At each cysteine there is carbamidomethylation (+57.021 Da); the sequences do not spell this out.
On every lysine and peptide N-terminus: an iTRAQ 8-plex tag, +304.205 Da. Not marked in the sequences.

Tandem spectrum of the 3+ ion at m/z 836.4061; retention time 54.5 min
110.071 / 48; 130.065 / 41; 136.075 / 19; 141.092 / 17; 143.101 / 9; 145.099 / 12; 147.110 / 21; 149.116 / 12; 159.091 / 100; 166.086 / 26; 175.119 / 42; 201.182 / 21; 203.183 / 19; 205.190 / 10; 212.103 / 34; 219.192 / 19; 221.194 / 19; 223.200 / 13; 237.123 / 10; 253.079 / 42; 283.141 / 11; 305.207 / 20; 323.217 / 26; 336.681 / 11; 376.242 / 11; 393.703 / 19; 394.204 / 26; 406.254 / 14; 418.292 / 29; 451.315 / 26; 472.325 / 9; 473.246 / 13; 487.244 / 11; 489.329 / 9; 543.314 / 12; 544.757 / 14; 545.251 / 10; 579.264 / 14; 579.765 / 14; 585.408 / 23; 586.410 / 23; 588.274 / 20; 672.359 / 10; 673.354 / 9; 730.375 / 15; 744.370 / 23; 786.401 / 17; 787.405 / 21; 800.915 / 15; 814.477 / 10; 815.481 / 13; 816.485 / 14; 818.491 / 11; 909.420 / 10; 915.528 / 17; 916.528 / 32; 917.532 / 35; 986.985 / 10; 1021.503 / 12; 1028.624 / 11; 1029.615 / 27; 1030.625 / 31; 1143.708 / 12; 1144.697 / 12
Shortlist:
1. TDWSDITGIGHLWADSPNAF	0.65
2. none of these	0.35
Measured neutral mass: 2506.196 Da
Peak labels:
159.091 → imm W
110.071 → imm H
166.086 → y1
744.370 → b11^2
800.915 → b12^2
579.765 → y10^2 M+1
579.264 → y10^2
406.254 → b1
1021.503 → b16-H2O^2
283.141 → PNA internal
986.985 → b15^2
237.123 → y2
909.420 → b5

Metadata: The biological material was derived from Penaeus vannamei. Sample conditions: material: hepatopancreas; treatment: white spot syndrome virus infection; time: 12 h post infection. Peptides were produced with trypsin as the protease. Instrument = Q Exactive HF.